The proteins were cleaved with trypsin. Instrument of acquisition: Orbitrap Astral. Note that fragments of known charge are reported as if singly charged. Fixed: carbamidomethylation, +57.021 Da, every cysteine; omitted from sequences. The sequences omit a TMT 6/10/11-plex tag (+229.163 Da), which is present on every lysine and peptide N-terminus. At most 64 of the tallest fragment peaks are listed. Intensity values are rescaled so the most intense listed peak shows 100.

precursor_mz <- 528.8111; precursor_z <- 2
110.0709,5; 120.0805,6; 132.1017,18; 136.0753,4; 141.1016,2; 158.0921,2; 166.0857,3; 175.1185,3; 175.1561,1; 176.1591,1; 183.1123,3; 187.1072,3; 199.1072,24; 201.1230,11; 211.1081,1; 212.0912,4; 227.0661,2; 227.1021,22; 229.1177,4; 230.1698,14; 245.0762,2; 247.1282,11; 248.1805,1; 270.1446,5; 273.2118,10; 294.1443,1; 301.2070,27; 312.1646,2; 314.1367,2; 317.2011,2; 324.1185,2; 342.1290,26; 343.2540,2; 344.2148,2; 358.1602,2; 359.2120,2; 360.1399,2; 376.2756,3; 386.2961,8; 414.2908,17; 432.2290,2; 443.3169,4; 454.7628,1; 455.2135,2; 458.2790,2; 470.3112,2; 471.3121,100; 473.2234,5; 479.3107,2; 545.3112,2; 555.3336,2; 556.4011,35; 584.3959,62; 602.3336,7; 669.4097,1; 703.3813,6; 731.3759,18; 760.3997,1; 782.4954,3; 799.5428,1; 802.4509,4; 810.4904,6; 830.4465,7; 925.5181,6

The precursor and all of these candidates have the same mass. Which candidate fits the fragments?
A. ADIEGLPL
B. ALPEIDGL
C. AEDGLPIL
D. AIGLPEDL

AIGLPEDL (D). Per candidate, the matched b and y ions number 3 for A, 4 for B, 3 for C and 9 for D.

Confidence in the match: 99%
Fragment assignments: 132.1017 y1 | 247.1282 y2 | 473.2234 y4 | 301.2070 b1 | 414.2908 b2 | 471.3121 b3 | 584.3959 b4 | 810.4904 b6 | 925.5181 b7 | 229.1177 y2-H2O | 358.1602 y3-H2O | 455.2135 y4-H2O | 273.2118 a1 | 386.2961 a2 | 443.3169 a3 | 556.4011 a4 | 782.4954 a6 | 199.1072 int PE-CO | 227.0661 int ED-H2O | 227.1021 int PE | 245.0762 int ED | 324.1185 int PED-H2O | 342.1290 int PED | 230.1698 cleaved tag